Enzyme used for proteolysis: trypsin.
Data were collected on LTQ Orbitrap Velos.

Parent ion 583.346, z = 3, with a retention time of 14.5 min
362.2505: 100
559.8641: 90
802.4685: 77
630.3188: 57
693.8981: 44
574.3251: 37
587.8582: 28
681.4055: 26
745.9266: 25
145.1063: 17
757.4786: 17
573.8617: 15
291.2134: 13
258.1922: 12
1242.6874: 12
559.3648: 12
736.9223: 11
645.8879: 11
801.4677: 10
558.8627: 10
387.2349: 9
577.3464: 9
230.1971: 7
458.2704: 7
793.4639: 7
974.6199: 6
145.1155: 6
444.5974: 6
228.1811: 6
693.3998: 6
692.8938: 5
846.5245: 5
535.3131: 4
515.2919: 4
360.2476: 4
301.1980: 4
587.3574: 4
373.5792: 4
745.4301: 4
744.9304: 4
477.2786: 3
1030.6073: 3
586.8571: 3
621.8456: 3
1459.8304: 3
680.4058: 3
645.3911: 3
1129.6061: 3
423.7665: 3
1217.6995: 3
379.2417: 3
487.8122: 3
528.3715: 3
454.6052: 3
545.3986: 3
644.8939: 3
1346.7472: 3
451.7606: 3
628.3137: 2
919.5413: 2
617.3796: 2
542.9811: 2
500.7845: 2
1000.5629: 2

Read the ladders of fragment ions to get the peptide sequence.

A precursor at m/z 583.346 with charge 3+ means a neutral mass of 1747.016 Da.

Beginning at water plus a proton (19.018), read the y ions from the C-terminus:
y1 291.2134: +272.1956 = K(+144.10)
y2 362.2505: +71.0371 = A
y3 477.2786: +115.0281 = D
y4 574.3251: +97.0465 = P
y5 846.5245: +272.1994 = K(+144.10)
Last y ion to MH+: 901.50 = an unread stretch

Starting from a proton (1.007), the b series reads from the N-terminus:
b1 258.1922: +257.1849 = L/I with the terminal +144.10
b2 387.2349: +129.0427 = E
b3 458.2704: +71.0355 = A
b4 515.2919: +57.0215 = G
b5 630.3188: +115.0269 = D

The complement of y 846.5245 lies 272.19 from b 630.3188: K(+144.10)

With a calculated mass of 1747.033 Da, (itraq4)-LEAGDK(itraq4)K(itraq4)PDAK(itraq4) is the matched peptide. Caveat: nothing in these steps tells L from I.

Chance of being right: 90%
Ions assigned: 362.25 -> y2, 559.86 -> y6 2+, 630.32 -> b5, 693.90 -> b9 2+, 574.33 -> y4, 587.86 -> b7 2+, 681.41 -> y9 2+, 745.93 -> y10 2+, 757.48 -> internal DK(itraq4)K(itraq4)P, 291.21 -> y1, 258.19 -> b1, 736.92 -> y10-H2O 2+, 645.89 -> y8 2+, 387.23 -> b2, 577.35 -> parent-H2O 3+, 230.20 -> a1, 458.27 -> b3, 846.52 -> y5, 515.29 -> b4, 477.28 -> y3, 423.77 -> y5 2+, 454.61 -> y9 3+, 545.40 -> internal K(itraq4)K(itraq4), 451.76 -> b6 2+, 617.38 -> y7 2+